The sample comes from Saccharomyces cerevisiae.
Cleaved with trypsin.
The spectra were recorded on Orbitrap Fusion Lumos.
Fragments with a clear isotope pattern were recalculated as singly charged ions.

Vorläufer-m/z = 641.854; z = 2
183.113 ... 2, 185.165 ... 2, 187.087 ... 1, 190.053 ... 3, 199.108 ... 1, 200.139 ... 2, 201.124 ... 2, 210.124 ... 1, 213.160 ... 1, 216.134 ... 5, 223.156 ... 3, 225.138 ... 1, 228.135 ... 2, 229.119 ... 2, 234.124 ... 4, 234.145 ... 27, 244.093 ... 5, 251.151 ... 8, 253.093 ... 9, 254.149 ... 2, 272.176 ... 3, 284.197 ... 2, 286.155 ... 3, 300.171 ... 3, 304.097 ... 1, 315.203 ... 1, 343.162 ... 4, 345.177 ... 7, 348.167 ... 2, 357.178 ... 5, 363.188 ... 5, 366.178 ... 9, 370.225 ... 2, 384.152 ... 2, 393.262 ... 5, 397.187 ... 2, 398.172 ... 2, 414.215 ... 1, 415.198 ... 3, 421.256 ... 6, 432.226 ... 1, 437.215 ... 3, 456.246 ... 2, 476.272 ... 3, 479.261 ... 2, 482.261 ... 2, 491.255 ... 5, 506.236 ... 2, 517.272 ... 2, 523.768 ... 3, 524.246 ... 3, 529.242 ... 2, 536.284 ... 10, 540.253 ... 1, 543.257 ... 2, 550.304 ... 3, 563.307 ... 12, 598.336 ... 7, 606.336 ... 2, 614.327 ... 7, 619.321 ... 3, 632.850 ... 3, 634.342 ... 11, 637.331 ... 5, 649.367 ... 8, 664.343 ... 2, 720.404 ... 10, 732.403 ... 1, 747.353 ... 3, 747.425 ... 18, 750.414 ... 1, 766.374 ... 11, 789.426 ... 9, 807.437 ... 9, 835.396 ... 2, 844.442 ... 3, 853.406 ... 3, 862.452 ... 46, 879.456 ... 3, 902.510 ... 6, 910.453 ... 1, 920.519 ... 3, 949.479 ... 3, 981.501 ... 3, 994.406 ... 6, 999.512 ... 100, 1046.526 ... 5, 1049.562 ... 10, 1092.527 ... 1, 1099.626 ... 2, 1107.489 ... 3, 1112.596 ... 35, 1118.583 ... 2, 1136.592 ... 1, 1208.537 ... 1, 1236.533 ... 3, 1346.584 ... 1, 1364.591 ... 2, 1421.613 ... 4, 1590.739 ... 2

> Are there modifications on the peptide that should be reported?
None to report.

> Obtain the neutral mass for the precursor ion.
M = (m/z − 1.00728) × 2 = 1281.693 Da.

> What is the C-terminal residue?
Lysine (K).

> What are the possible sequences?
AVIHDLASLESK
Match confidence: 99%

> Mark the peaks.
183.11 int. SL-H2O, 185.17 int. VI-CO, 201.12 int. SL, 213.16 int. VI, 216.13 y(2)-H2O, 223.16 int. IH-CO, 229.12 int. DL, 234.15 y(2), 251.15 int. IH, 253.09 int. HD, 284.20 b(3), 345.18 y(3)-H2O, 363.19 y(3), 366.18 int. IHD, 393.26 a(4), 421.26 b(4), 437.22 int. HDLA, 476.27 y(4), 479.26 int. IHDL, 491.26 y(9)-H2O++, 536.28 b(5), 563.31 y(5), 606.34 y(11)++, 632.85 precursor-H2O++, 634.34 y(6), 649.37 b(6), 720.40 b(7), 747.43 y(7), 789.43 b(8)-H2O, 807.44 b(8), 844.44 y(8)-H2O, 862.45 y(8), 902.51 b(9)-H2O, 920.52 b(9), 981.50 y(9)-H2O, 999.51 y(9), 1049.56 b(10), 1112.60 y(10), 1118.58 b(11)-H2O, 1136.59 b(11)